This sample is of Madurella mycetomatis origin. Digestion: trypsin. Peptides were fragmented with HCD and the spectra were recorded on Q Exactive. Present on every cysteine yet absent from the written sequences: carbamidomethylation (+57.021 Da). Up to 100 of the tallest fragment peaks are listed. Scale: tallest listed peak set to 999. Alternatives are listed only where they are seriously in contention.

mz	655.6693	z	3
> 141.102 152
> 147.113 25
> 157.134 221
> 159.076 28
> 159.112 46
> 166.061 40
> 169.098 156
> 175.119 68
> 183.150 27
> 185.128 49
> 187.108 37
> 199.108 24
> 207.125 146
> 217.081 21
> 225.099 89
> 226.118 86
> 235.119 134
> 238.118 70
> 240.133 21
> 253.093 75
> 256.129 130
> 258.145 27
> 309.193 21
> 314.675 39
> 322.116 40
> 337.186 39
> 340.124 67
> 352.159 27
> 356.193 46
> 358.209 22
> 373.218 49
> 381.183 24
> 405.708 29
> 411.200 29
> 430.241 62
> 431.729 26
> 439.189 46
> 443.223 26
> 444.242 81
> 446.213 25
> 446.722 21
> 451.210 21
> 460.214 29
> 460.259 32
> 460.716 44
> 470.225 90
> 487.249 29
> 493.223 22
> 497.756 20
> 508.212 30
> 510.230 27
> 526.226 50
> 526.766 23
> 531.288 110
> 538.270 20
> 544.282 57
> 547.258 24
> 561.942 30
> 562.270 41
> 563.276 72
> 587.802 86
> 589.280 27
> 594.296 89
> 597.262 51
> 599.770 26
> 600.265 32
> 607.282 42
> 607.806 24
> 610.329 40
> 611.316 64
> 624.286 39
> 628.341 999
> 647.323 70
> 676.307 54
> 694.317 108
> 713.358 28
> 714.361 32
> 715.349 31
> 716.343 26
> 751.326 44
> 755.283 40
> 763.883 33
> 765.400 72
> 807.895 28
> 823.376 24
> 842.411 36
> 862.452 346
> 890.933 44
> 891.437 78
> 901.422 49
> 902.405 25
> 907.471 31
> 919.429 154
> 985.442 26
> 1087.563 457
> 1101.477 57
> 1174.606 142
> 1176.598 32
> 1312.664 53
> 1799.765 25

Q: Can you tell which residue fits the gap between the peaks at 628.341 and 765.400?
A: Gap of 137.059 observed, consistent with residue mass 137.059 for histidine (H).

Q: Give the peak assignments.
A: 175.119 y1, 373.218 y3, 531.288 y5, 628.341 y6, 314.675 y6²⁺, 765.400 y7, 862.452 y8, 431.729 y8²⁺, 1087.563 y10, 544.282 y10²⁺, 1174.606 y11, 587.802 y11²⁺, 842.411 y16²⁺, 561.942 y16³⁺, 890.933 y17²⁺, 594.296 y17³⁺, 185.128 b2, 356.193 y3-NH3, 443.223 y4-NH3, 610.329 y6-H2O, 611.316 y6-NH3, 487.249 y9-NH3²⁺, 647.323 y12-H2O²⁺, 157.134 a2, 141.102 internal PA-CO, 159.076 internal AS, 159.112 internal SV-CO, 169.098 internal PA, 187.108 internal SV, 199.108 internal PT, 207.125 internal PH-CO, 225.099 internal HS, 226.118 internal PQ, 235.119 internal PH, 238.118 internal PAS-H2O, 240.133 internal ASV-H2O, 253.093 internal DH, 256.129 internal PAS, 258.145 internal ASV, 322.116 internal DHS-H2O, 340.124 internal DHS, 352.159 internal VDH, 470.225 internal PASVD, 607.282 internal PASVDH, 891.437 y17²⁺+i

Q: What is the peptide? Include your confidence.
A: AIPASVDHSPQPHPASPTR
Confidence in the match: very strong, 99%
Also possible: nothing close